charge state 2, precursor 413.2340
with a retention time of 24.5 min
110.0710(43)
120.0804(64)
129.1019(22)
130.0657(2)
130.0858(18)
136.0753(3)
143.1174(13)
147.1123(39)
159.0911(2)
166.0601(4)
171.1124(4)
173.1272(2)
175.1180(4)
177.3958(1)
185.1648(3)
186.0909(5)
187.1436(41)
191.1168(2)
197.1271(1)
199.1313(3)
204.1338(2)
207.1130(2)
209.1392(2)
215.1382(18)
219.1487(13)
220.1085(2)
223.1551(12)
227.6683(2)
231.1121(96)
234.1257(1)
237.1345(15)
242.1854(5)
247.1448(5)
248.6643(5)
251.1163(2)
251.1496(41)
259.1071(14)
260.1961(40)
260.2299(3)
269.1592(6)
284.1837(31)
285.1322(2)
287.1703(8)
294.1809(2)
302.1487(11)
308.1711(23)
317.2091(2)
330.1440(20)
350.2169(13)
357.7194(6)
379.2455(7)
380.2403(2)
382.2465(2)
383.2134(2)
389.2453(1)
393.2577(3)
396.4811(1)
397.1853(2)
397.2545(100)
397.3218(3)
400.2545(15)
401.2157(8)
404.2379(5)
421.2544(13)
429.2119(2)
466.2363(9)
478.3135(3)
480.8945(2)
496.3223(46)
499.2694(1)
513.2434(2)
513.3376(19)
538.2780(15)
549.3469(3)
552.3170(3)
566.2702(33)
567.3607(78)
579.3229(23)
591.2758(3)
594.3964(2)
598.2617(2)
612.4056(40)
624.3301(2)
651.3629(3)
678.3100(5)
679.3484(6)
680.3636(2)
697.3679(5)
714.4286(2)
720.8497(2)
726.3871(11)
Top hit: (pyro)-EFAVHLK
Reliability: 90%
Also possible: none in contention
Mods: cyclisation to pyroglutamate on the N-terminus | Precursor error: -1.2 ppm | Cleavages seen: 6 of 6 | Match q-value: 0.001 | Protein match: Mucin-2 (MUC2, Q02817) | Protein's organism: Homo sapiens | Order not fixed by the main ion series: none
Fragment matches: 397.2545: y(3); 231.1121: a(2); 567.3607: y(5); 120.0804: Imm-F; 496.3223: y(4); 110.0710: Imm-H; 251.1496: int(HL); 260.1961: y(2); 147.1123: y(1); 566.2702: b(5); 284.1837: y(5)^2; 308.1711: int(AVH); 129.1019: y(1)-H2O; 330.1440: b(3); 130.0858: y(1)-NH3; 538.2780: a(5); 237.1345: int(VH); 259.1071: b(2); 421.2544: int(AVHL); 143.1174: int(AV-CO); 350.2169: int(VHL); 223.1551: int(HL-CO); 302.1487: a(3); 401.2157: a(4); 379.2455: y(3)-H2O; 357.7194: y(6)^2; 679.3484: b(6); 248.6643: y(4)^2; 242.1854: y(2)-H2O; 171.1124: int(AV); 478.3135: y(4)-H2O; 651.3629: a(6); 209.1392: int(VH-CO); 429.2119: b(4); 714.4286: y(6)

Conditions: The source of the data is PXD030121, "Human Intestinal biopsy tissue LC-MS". The sample was obtained from Homo sapiens. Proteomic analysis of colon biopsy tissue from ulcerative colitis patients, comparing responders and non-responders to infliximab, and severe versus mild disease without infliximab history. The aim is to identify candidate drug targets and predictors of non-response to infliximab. Protease used: trypsin. Fragment spectra were generated by HCD and measured on Orbitrap Exploris 480.